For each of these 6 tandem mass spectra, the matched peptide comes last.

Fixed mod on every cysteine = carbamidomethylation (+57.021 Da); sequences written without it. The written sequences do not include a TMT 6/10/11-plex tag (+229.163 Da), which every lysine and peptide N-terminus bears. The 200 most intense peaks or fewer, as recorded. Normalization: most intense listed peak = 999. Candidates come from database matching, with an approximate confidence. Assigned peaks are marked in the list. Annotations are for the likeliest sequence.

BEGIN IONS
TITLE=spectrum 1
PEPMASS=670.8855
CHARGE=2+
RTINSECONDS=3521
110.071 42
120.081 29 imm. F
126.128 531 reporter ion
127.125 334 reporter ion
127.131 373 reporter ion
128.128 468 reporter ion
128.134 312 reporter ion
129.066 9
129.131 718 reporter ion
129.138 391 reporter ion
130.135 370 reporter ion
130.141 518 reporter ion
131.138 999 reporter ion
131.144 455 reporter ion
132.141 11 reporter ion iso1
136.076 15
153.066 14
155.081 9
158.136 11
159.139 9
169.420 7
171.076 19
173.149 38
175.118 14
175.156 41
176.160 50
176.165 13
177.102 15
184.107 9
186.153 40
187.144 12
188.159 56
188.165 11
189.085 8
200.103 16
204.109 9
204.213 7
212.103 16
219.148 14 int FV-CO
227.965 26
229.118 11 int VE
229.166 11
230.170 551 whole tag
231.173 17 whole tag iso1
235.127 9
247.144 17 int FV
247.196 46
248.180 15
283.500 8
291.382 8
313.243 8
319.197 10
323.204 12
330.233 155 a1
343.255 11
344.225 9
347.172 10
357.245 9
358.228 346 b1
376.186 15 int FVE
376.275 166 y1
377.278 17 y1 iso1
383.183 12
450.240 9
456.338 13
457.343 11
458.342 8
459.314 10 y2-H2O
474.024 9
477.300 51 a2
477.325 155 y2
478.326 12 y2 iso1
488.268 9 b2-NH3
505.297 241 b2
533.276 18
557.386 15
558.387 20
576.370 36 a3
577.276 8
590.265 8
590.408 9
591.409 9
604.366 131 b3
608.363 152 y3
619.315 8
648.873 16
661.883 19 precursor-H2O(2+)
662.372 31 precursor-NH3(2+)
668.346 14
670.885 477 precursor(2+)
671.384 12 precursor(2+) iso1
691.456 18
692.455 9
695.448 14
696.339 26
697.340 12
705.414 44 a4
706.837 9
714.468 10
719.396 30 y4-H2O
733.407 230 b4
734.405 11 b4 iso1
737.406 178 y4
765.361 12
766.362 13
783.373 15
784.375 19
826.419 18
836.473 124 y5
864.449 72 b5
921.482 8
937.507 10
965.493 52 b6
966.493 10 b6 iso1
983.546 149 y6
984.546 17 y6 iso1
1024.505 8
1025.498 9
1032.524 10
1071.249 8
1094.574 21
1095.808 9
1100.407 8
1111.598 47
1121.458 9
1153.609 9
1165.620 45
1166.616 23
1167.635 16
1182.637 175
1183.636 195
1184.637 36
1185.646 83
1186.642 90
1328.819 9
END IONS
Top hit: QFVEMTK [very high, 99%]
Chemical formula: C55[13C]8H103N11[15N]2O16S
Error: -0.8 ppm
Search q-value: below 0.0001
Residues whose order the peaks leave open: none

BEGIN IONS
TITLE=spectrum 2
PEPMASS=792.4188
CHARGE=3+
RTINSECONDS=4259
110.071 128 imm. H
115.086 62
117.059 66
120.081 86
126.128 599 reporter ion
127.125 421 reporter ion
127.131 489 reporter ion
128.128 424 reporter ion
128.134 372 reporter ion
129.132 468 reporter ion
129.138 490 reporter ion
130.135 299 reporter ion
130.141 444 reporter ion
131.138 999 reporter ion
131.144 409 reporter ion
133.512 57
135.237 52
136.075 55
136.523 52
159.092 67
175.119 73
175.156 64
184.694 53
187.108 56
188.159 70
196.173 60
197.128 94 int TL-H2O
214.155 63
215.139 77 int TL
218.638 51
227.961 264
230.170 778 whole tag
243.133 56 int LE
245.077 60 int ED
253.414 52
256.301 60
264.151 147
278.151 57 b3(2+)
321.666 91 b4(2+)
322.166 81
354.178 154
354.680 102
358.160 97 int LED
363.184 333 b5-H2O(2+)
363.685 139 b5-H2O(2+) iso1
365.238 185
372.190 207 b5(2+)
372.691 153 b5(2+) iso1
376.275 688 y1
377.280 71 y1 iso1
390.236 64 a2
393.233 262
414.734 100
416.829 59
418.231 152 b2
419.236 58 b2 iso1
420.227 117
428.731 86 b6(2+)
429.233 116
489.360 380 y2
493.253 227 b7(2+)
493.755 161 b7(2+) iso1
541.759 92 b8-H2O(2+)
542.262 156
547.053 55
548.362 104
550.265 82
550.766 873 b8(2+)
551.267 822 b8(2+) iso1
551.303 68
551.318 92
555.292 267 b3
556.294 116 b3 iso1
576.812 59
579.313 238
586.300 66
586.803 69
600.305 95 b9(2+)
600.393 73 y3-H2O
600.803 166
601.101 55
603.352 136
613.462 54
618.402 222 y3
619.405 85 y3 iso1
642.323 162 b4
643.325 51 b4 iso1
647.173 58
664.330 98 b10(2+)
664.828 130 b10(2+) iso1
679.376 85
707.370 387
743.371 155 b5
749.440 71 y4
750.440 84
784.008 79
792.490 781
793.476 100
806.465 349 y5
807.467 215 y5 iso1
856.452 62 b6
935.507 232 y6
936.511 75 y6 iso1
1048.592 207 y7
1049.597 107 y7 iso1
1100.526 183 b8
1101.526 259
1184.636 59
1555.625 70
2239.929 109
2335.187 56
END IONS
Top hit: GMHSTLEDVQLEGMEIK [very high, 99%]
Chemical formula: C96[13C]8H173N23[15N]2O33S2
Error: +2.8 ppm
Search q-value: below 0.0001
Residues whose order the peaks leave open: G1-M2

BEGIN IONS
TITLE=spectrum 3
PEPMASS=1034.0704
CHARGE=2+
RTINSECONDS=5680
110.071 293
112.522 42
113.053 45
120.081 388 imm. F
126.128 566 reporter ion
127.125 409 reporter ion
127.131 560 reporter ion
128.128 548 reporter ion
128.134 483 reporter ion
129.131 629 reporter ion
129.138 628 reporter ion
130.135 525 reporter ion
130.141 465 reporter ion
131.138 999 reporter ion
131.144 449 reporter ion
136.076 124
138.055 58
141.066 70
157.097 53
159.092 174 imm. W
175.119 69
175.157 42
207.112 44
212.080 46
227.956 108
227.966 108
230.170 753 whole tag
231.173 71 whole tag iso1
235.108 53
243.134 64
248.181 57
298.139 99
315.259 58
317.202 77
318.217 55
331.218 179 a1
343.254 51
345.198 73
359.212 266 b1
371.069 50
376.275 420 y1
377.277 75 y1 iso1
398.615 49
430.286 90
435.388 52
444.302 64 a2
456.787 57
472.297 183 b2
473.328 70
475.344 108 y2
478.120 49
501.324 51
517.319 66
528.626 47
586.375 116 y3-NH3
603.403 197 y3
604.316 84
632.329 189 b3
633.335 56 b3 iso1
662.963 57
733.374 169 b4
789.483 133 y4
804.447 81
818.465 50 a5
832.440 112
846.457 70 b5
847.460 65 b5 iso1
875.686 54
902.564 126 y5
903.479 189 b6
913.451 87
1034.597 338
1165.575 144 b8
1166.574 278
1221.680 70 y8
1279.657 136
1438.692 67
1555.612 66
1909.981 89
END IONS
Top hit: EICTLGFDLWQVK [very high, 99%]
Chemical formula: C90[13C]8H153N19[15N]2O25S
Error: -0.7 ppm
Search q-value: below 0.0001
Residues whose order the peaks leave open: F7-D8

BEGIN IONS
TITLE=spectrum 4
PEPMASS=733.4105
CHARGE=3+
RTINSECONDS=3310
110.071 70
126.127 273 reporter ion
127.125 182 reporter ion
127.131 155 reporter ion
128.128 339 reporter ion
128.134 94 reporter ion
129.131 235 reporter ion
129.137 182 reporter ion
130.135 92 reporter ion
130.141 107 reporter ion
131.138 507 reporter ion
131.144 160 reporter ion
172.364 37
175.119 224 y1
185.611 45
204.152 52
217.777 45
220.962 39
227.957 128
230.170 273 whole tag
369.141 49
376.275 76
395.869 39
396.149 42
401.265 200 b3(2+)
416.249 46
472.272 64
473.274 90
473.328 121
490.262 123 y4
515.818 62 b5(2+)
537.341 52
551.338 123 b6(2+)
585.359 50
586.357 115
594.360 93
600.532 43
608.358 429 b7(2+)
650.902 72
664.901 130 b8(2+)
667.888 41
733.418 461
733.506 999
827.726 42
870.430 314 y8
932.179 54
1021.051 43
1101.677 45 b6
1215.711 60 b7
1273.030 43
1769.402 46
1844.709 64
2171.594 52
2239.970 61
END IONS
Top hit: VKDQTANIPAPDSLDR [high, 90%]
Chemical formula: C89[13C]8H162N24[15N]2O31
Error: -0.5 ppm
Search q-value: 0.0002
Residues whose order the peaks leave open: V1-D3, Q4-T5, P9-D12, S13-D15

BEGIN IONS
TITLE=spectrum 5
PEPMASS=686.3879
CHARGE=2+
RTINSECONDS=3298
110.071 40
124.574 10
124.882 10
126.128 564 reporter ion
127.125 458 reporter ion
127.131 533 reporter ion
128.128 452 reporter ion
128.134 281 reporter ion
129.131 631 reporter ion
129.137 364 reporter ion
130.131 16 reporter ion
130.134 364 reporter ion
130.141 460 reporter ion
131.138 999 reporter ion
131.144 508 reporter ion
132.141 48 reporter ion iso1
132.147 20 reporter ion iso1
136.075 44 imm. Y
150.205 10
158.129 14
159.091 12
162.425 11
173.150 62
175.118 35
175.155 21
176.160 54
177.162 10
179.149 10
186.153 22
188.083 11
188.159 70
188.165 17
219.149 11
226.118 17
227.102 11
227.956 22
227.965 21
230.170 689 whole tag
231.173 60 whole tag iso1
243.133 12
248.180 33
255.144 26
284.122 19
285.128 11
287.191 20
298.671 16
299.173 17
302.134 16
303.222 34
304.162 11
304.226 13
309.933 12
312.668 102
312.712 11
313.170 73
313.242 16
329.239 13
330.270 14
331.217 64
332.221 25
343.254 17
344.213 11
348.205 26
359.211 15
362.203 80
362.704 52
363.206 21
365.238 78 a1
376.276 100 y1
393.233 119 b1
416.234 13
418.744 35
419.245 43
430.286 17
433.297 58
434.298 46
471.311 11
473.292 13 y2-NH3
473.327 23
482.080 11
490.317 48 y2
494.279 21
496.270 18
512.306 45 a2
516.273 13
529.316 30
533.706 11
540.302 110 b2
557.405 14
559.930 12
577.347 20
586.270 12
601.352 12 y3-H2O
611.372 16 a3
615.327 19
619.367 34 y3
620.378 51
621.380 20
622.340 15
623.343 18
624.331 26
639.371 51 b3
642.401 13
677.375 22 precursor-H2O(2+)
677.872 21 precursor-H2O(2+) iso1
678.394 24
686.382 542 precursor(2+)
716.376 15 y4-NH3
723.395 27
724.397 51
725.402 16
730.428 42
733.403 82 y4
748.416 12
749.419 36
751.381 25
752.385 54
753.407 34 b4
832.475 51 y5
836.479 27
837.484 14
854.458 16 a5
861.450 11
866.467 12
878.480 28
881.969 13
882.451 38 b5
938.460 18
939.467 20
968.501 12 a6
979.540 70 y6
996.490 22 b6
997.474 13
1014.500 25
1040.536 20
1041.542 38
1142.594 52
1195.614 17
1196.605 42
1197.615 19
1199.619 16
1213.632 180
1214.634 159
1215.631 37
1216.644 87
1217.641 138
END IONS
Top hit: YFVNENK [very high, 99%]
Chemical formula: C58[13C]8H100N12[15N]2O17
Error: +0.9 ppm
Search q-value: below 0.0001
Residues whose order the peaks leave open: none

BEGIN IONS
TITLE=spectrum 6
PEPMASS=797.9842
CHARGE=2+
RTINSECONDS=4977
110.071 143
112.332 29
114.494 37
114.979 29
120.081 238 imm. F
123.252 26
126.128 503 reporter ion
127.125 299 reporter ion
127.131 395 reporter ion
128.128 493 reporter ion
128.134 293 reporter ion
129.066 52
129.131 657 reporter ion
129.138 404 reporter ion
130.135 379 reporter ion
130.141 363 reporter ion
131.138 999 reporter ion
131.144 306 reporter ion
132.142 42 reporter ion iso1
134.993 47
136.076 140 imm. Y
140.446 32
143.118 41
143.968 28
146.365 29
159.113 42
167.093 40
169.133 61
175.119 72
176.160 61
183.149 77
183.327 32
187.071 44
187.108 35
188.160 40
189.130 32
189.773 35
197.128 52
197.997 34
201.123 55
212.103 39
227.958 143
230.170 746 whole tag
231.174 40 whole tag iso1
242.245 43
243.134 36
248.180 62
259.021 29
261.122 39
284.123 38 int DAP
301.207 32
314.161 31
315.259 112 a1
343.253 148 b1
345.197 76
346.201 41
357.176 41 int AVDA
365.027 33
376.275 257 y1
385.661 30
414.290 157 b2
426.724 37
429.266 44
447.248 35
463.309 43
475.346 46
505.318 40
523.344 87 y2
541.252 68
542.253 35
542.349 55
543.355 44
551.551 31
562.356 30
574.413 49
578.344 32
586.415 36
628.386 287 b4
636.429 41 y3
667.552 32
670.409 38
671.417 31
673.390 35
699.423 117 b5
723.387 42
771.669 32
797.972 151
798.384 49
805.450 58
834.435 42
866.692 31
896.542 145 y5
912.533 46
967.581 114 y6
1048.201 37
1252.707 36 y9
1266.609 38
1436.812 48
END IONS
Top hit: LAVDAPYIFK [very high, 99%]
Chemical formula: C72[13C]8H125N13[15N]2O18
Error: +0.1 ppm
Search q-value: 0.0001
Residues whose order the peaks leave open: V3-D4, P6-Y7

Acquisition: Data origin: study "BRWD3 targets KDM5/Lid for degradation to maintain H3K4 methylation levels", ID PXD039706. The sample was sourced from Drosophila melanogaster. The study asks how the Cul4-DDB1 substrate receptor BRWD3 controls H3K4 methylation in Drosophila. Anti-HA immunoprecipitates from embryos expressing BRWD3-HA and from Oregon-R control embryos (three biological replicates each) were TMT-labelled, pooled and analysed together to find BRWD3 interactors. Conditions of this sample: material: embryos; time: 18-24 h after egg laying; extract: anti-HA immunoprecipitation; mixed conditions: BRWD3-HA IP and Oregon-R control IP, 3 replicates each. Enzyme used for proteolysis: trypsin. Note that the data were acquired on Orbitrap Fusion with HCD fragmentation.